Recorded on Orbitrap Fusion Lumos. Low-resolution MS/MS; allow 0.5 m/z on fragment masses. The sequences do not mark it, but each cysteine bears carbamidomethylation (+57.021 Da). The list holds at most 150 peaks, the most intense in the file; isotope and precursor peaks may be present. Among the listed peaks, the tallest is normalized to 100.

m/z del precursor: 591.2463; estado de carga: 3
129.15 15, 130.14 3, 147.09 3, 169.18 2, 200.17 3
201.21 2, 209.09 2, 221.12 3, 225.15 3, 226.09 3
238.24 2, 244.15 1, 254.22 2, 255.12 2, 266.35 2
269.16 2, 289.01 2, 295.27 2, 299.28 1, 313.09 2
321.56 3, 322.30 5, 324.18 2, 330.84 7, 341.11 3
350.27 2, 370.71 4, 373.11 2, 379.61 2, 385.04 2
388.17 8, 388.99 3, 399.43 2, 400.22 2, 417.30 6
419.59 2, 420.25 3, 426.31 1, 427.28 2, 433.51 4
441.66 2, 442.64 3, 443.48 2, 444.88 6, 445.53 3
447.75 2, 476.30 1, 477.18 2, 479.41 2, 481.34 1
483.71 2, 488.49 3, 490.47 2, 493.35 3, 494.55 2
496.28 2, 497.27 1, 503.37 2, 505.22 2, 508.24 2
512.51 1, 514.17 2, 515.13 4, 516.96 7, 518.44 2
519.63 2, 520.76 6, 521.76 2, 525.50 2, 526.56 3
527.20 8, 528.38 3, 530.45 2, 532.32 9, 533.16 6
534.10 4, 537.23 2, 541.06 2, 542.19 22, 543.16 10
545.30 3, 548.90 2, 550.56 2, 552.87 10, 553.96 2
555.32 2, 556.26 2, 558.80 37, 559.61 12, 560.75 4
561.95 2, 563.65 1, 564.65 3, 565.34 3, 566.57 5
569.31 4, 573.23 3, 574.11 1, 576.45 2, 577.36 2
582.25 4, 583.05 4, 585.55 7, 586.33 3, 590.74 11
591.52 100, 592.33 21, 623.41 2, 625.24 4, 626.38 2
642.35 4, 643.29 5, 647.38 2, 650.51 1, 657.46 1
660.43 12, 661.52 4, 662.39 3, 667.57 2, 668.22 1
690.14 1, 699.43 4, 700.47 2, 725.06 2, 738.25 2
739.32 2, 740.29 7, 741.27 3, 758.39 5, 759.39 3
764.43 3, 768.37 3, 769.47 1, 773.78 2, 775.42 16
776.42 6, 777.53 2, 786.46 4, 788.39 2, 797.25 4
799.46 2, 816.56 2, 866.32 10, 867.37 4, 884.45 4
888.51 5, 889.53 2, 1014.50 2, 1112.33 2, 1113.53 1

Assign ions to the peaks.
y1+ +K 147.09
y3+ +NR 417.30
y4+ +D 532.32
y5+ +Q 660.43
y5++ 330.84
y6+ +D 775.42
y7+ +L 888.51
y7++ 444.88
y8++ +S 488.49
y9++ +G 516.96
b2+ +RS[Phospho] 324.18
b4+ +DG 496.28
b5+ +E 625.24
b6+ +D 740.29
b6++ 370.71
b7+ +G 797.25
b8+ +S 884.45
b10+ +LD 1112.33
y6-NH3+ 758.39
y10-H2O++ 565.34
b2-H3PO4+ 226.09
b5-H3PO4+ 527.20
b7-H3PO4++ 350.27
b8-H2O+ 866.32
b14-H3PO4++ 764.43
a1+ or y1-H2O+ 129.15
prec-H3PO4+++ 558.80
prec-H2O+++ 585.55
b5-H3PO4+ 13C 528.38
b5+ 13C 626.38
y5+ 13C 661.52
b6+ 13C 741.27
y6+ 13C 776.42
b8-H2O+ 13C 867.37
y7+ 13C 889.53
b10+ 13C 1113.53

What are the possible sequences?
RS[Phospho]DGEDGSLDQDNRK
Reliability: confident
Other contenders: none in contention

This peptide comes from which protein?
Actin-binding LIM protein 2 (ABLIM2, Q6H8Q1), residues 445 to 459.

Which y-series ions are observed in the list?
y1, y3, y4, y5, y6, y7, y8 and y9.

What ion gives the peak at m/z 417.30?
The signal at m/z 417.30 corresponds to y3+, namely the last 3 residues (NRK), charge 1+.

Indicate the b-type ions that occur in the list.
b2, b4, b5, b6, b7, b8 and b10.